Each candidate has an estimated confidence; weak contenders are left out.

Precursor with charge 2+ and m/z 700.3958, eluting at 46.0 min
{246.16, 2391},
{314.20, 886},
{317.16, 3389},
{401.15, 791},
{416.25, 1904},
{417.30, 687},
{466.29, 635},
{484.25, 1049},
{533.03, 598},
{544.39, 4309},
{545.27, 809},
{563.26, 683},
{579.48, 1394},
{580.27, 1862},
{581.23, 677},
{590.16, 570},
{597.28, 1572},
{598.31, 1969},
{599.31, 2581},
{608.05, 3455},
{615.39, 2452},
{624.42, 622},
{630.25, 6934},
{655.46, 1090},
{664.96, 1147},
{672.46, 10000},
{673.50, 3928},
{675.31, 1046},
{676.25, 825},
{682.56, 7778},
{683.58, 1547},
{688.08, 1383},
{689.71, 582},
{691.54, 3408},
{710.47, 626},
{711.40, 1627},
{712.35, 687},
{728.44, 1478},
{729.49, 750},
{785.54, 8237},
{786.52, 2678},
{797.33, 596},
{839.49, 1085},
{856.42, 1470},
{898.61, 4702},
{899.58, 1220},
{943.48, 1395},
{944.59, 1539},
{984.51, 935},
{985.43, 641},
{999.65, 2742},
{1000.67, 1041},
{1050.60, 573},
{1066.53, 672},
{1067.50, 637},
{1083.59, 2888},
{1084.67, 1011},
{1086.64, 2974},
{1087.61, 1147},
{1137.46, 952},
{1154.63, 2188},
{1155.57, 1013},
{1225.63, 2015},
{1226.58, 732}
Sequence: ANQSTLIQQVAAR (almost certain)
Mods: none
Formula: C58H102N20O20
Theoretical neutral mass: 1398.7579 Da
Explained intensity: 71%
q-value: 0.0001
Precursor neutral mass: 1398.777 Da
Annotation: y2 at 246.16; b3 at 314.20; y3 at 317.16; b4 at 401.15; y4 at 416.25; y4 isotope at 417.30; b5-H2O at 484.25; y5 at 544.39; y5 isotope at 545.27; b6-H2O at 597.28; b6-NH3 at 598.31; y11 2+ at 608.05; b6 at 615.39; y12 2+ at 664.96; y6 at 672.46; y6 isotope at 673.50; precursor-H2O 2+ at 691.54; b7-H2O at 710.47; b7-NH3 at 711.40; b7-NH3 isotope at 712.35; b7 at 728.44; b7 isotope at 729.49; y7 at 785.54; y7 isotope at 786.52; b8-NH3 at 839.49; b8 at 856.42; y8 at 898.61; y8 isotope at 899.58; b9 at 984.51; b9 isotope at 985.43; y9 at 999.65; y9 isotope at 1000.67; b10-NH3 at 1066.53; b10 at 1083.59; b10 isotope at 1084.67; y10 at 1086.64; y10 isotope at 1087.61; b11 at 1154.63; b11 isotope at 1155.57; b12 at 1225.63; b12 isotope at 1226.58

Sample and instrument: The sample: organism: Azotobacter chroococcum; strain: NCIMB 8003; material: cells. Digestion: trypsin. Instrument: Orbitrap Fusion, CID. Fragment masses are of low resolution, good to about 0.5 m/z.